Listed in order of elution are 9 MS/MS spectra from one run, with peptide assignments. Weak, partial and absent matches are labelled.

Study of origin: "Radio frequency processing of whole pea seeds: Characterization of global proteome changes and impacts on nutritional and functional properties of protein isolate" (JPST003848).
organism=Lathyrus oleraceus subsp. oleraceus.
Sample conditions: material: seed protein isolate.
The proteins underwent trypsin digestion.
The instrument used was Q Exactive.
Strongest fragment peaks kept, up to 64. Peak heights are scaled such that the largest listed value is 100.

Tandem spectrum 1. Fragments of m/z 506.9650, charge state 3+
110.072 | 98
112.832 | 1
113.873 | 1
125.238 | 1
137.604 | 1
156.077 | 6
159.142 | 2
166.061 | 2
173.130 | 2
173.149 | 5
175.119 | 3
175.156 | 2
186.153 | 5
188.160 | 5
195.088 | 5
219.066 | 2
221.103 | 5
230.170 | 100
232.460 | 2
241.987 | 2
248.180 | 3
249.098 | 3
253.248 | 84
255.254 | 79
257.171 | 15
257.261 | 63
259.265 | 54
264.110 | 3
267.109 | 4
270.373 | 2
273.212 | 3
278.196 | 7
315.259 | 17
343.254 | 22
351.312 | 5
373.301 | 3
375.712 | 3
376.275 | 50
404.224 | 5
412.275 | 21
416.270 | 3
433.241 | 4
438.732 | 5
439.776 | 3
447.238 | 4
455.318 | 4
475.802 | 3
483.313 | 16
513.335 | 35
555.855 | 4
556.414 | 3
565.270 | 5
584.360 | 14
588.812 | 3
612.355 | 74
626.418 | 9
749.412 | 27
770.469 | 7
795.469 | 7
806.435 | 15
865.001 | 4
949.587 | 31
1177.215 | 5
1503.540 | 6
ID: (+229.16)-LS(-18.01)AEHGSLHK(+229.16)
Chance of being right: 0.90
Modifications: a TMT 6/10/11-plex tag on the N-terminus, dehydration on S2 and a TMT 6/10/11-plex tag on K10
Matched intensity: 55%
Backbone bonds with an ion: 9 of 9
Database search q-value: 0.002
Peak assignments: 110.072 immonium H, 195.088 int. HG, 230.170 intact tag, 249.098 int. EH-18, 257.171 y2(2+), 267.109 int. EH, 315.259 a1, 343.254 b1, 376.275 y1, 412.275 b2, 447.238 b7(2+), 455.318 a3, 483.313 b3, 513.335 y2, 584.360 a4, 612.355 b4, 626.418 y3, 749.412 b5, 770.469 y5, 806.435 b6

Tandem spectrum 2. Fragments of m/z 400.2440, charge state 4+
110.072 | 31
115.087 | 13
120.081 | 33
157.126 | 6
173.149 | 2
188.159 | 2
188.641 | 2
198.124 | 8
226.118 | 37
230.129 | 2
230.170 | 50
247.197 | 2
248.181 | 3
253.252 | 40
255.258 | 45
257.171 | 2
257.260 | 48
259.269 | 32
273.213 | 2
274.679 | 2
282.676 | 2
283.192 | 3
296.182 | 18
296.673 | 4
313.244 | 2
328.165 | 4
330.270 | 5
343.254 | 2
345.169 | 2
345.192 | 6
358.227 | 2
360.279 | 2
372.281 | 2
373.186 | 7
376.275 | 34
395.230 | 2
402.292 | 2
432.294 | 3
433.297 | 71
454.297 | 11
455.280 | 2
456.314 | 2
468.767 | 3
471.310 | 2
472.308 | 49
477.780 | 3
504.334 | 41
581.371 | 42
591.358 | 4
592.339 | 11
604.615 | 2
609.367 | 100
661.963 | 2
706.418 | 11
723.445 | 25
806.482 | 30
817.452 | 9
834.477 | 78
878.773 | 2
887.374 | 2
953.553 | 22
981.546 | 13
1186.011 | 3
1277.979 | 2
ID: K(+229.16)NHPQFLAGK(+229.16)
Chance of being right: 0.95
Modifications: a TMT 6/10/11-plex tag on K1 and a TMT 6/10/11-plex tag on K10
Matched intensity: 72%
Backbone bonds with an ion: 8 of 9
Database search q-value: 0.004
From protein: Cupin type-1 domain-containing protein (KIW84_024656, A0A9D5BCZ9)
Taxon: Pisum sativum
Peak assignments: 110.072 immonium H, 120.081 immonium F, 188.641 y1(2+), 198.124 int. PQ-28, 226.118 int. PQ, 230.170 intact tag, 296.182 b3-18(2+), 296.673 b3-17(2+), 330.270 a1, 373.186 int. PQF, 376.275 y1, 433.297 y2, 454.297 b2-18, 455.280 b2-17, 472.308 b2, 504.334 y3, 581.371 a3, 591.358 b3-18, 592.339 b3-17, 609.367 b3, 706.418 b4, 806.482 a5, 817.452 b5-17, 834.477 b5, 953.553 a6, 981.546 b6

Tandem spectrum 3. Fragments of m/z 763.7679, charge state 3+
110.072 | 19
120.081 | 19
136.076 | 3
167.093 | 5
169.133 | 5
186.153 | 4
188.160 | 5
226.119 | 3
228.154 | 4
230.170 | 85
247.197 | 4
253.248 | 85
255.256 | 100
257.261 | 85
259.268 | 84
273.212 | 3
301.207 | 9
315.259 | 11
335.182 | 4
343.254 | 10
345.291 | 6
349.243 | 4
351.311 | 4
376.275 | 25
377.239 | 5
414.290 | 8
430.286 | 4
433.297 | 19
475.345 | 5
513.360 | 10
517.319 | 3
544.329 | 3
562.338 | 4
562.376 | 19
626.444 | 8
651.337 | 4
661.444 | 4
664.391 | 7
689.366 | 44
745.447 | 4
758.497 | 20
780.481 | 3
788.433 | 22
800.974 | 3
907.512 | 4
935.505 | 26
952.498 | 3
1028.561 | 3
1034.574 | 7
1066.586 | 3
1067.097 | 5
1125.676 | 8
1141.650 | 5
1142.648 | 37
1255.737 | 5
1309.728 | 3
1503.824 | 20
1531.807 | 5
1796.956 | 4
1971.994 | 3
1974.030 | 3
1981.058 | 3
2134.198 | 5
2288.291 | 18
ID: no peptide assigned

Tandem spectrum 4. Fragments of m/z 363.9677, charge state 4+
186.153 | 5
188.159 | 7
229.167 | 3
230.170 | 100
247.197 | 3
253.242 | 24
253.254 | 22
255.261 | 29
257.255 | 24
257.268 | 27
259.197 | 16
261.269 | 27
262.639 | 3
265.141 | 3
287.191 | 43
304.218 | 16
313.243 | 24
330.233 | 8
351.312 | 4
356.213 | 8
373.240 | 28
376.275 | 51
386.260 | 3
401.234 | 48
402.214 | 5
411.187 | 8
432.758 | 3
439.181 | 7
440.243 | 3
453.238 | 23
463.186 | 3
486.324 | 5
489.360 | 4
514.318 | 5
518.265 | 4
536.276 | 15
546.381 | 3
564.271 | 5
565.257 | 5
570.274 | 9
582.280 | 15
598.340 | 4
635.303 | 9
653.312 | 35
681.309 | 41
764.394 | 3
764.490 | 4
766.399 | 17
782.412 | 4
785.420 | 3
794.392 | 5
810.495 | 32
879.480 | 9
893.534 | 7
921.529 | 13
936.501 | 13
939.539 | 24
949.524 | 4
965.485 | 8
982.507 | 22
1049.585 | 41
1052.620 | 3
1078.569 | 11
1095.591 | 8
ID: (+229.16)-GNLELLGLK(+229.16) with a calcium ion in place of two protons (+37.947 Da); the site is not settled
Chance of being right: 0.90
Peak assignments: 230.170 intact tag, 259.197 a1, 287.191 b1, 330.233 y4(2+), 373.240 a2, 376.275 y1, 401.234 b2, 486.324 a3, 489.360 y2, 514.318 b3, 546.381 y3, 653.312 a4, 681.309 b4, 766.399 a5, 794.392 b5, 921.529 y6-18, 939.539 y6, 1052.620 y7

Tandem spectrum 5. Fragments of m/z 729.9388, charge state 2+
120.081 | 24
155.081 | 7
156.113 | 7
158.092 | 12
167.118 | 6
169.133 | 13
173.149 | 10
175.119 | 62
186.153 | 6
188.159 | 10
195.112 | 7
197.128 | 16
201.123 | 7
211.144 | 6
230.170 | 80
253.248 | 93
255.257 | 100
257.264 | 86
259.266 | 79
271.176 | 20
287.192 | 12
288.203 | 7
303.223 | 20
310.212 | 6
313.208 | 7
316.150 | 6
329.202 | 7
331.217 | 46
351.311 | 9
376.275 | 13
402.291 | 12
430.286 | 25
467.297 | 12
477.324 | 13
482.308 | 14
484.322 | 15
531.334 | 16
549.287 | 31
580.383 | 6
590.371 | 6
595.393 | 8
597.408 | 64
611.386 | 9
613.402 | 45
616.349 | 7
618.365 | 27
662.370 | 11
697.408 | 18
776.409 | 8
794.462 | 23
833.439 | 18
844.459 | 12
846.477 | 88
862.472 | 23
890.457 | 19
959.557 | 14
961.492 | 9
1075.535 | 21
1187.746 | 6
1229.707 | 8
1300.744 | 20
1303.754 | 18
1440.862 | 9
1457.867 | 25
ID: (+229.16)-TVTSLDLP(+15.99)VLR
Chance of being right: 0.40
Peak assignments: 158.092 y1-17, 175.119 y1, 230.170 intact tag, 271.176 y2-17, 288.203 y2, 303.223 a1, 316.150 int. SLD, 331.217 b1, 402.291 a2, 430.286 b2, 482.308 y4-18, 531.334 b3, 590.371 a4, 613.402 y5, 618.365 b4, 846.477 b6, 959.557 b7

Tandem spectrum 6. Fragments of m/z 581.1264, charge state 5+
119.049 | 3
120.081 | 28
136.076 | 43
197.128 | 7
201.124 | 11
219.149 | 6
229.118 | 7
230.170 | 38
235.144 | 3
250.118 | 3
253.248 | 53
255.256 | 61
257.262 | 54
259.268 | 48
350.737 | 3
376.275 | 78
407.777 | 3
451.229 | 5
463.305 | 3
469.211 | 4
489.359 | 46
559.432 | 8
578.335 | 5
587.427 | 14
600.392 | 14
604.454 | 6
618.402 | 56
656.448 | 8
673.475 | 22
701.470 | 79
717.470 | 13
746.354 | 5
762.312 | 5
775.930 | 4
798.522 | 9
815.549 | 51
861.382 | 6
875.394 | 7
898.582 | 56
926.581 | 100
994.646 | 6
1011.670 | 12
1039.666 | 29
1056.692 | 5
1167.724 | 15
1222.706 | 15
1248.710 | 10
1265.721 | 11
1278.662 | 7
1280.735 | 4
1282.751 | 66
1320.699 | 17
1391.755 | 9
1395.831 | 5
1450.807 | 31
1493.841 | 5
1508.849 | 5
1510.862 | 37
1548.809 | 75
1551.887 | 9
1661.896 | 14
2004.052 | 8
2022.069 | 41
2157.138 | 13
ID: (+229.16)-K(+229.16)NPQLQDLDIFVNYVEIK(+229.16) with a calcium ion in place of two protons (+37.947 Da) (unlocalised)
Chance of being right: 0.90
Peak assignments: 120.081 immonium F, 136.076 immonium Y, 201.124 int. DL-28, 229.118 int. DL, 230.170 intact tag, 376.275 y1, 489.359 y2, 559.432 a1, 587.427 b1, 600.392 y3-18, 618.402 y3, 673.475 a2, 701.470 b2, 717.470 y4, 798.522 b3, 898.582 a4, 926.581 b4, 1011.670 a5, 1039.666 b5, 1167.724 b6, 1222.706 y8-18, 1265.721 b7-17, 1282.751 b7, 1395.831 b8, 1548.809 b9, 1661.896 b10, 2004.052 b13-18, 2022.069 b13

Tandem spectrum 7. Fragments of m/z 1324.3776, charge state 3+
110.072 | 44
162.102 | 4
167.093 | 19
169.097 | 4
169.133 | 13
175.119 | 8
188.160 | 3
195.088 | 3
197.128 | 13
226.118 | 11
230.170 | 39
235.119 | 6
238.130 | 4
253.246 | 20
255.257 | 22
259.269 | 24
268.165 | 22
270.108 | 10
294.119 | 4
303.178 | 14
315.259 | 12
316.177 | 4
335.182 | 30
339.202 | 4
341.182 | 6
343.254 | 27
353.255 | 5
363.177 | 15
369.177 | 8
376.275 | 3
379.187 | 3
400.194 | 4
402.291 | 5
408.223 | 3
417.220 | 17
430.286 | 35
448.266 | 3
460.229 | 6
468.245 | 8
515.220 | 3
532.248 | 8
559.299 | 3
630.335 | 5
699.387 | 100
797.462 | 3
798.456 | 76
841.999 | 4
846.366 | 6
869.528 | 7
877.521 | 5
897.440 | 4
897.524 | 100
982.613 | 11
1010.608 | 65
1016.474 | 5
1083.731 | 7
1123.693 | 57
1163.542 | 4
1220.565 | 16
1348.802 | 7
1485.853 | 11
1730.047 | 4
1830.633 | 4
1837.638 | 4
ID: (+229.16)-LSPGDVVIIPAGHPVAISASSNLNLVGFGINAEN(+0.98)NQR
Chance of being right: 0.90
Modifications: a TMT 6/10/11-plex tag on the N-terminus and deamidation on N34
Matched intensity: 82%
Backbone bonds with an ion: 17 of 36
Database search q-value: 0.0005
From protein: Cupin type-1 domain-containing protein (KIW84_065582, A0A9D5ACP5)
Taxon: Pisum sativum
Peak assignments: 110.072 immonium H, 167.093 int. GH-28, 169.097 int. PA, 169.133 int. PV-28, 175.119 y1, 195.088 int. GH, 197.128 int. PV, 226.118 int. PAG, 230.170 intact tag, 235.119 int. HP, 268.165 int. PVA, 270.108 int. PGD, 303.178 y2, 315.259 a1, 339.202 int. IPAG, 343.254 b1, 363.177 int. PAGH, 369.177 int. PGDV, 400.194 y3-17, 402.291 a2, 417.220 y3, 430.286 b2, 460.229 int. PAGHP, 468.245 int. PGDVV, 515.220 y4-17, 532.248 y4, 559.299 int. PAGHPV, 699.387 b5, 798.456 b6, 846.366 y7, 869.528 a7, 897.524 b7, 982.613 a8, 1010.608 b8, 1016.474 y9, 1123.693 b9, 1163.542 y10, 1220.565 y11, 1348.802 b12, 1485.853 b13

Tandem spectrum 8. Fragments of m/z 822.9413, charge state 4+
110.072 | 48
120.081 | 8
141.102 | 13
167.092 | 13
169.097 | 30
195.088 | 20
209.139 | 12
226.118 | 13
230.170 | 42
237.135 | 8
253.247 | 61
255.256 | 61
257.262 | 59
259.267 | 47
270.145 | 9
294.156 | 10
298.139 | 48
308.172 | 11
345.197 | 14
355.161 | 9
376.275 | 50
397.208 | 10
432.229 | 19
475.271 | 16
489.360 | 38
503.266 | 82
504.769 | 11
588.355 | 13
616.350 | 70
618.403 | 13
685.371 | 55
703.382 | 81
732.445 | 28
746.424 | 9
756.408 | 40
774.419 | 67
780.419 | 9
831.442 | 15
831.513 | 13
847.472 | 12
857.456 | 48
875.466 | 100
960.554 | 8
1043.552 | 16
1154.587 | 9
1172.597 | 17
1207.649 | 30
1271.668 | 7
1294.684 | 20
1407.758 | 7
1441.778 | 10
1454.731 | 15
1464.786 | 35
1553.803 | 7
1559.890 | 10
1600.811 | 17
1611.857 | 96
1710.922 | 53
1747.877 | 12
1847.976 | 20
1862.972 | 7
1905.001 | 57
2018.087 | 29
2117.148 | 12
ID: (+229.16)-DSAISATPAEVLGHVFGLSPQEVNELK(+229.16) with a sodium ion in place of a proton (+21.982 Da) (unlocalised)
Chance of being right: 0.90
From protein: Cupin type-1 domain-containing protein (KIW84_032049, A0A9D4XTC5)
Taxon: Pisum sativum
Peak assignments: 110.072 immonium H, 120.081 immonium F, 141.102 int. PA-28, 167.092 int. GH-28, 169.097 int. PA, 195.088 int. GH, 209.139 int. HV-28, 226.118 int. PQ, 230.170 intact tag, 237.135 int. HV, 270.145 int. ATP, 294.156 int. GHV, 298.139 int. PAE, 308.172 int. LGH, 345.197 b1, 376.275 y1, 397.208 int. PAEV, 432.229 b2, 475.271 a3, 489.360 y2, 503.266 b3, 588.355 a4, 616.350 b4, 618.403 y3, 685.371 b5-18, 703.382 b5, 732.445 y4, 746.424 a6, 756.408 b6-18, 774.419 b6, 831.513 y5, 847.472 a7, 857.456 b7-18, 875.466 b7, 1043.552 b9, 1154.587 b10-18, 1172.597 b10, 1207.649 y8, 1271.668 b11, 1294.684 y9, 1407.758 y10, 1441.778 b13, 1464.786 y11, 1611.857 y12, 1710.922 y13, 1847.976 y14, 1905.001 y15, 2018.087 y16, 2117.148 y17

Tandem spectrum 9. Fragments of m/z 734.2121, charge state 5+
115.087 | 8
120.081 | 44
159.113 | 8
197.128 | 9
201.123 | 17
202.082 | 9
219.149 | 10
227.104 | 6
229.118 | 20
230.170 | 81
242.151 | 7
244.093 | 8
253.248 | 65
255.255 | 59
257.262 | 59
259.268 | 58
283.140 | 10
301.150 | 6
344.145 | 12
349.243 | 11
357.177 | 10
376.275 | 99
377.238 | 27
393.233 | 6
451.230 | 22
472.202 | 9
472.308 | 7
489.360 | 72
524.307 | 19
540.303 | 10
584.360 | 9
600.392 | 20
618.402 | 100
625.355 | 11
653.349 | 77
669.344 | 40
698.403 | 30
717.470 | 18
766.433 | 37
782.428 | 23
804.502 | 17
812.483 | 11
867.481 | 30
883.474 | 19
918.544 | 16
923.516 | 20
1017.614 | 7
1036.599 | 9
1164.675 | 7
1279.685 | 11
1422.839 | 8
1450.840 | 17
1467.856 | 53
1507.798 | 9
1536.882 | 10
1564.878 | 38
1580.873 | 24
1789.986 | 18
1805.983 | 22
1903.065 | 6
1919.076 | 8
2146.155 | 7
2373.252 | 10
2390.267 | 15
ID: (+229.16)-FFEITPEK(+229.16)NP(+15.99)QLQDLDIFVNSVEIK(+229.16)
Chance of being right: 0.55
Peak assignments: 120.081 immonium F, 201.123 int. DL-28, 202.082 int. NS, 227.104 int. PE, 229.118 int. DL, 230.170 intact tag, 242.151 int. QL, 244.093 int. QD, 283.140 int. VNS-18, 301.150 int. VNS, 344.145 int. DLD, 349.243 a1, 357.177 int. LQD, 376.275 y1, 377.238 b1, 472.202 int. QDLD, 472.308 int. K(+229.16)N, 489.360 y2, 524.307 b2, 584.360 int. PEK(+229.16), 600.392 y3-18, 618.402 y3, 625.355 a3, 653.349 b3, 698.403 int. PEK(+229.16)N, 717.470 y4, 766.433 b4, 804.502 y5, 867.481 b5, 918.544 y6, 1017.614 y7, 1164.675 y8, 1422.839 a8, 1450.840 b8, 1536.882 a9, 1564.878 b9, 1805.983 b11, 1919.076 b12, 2373.252 b16-17, 2390.267 b16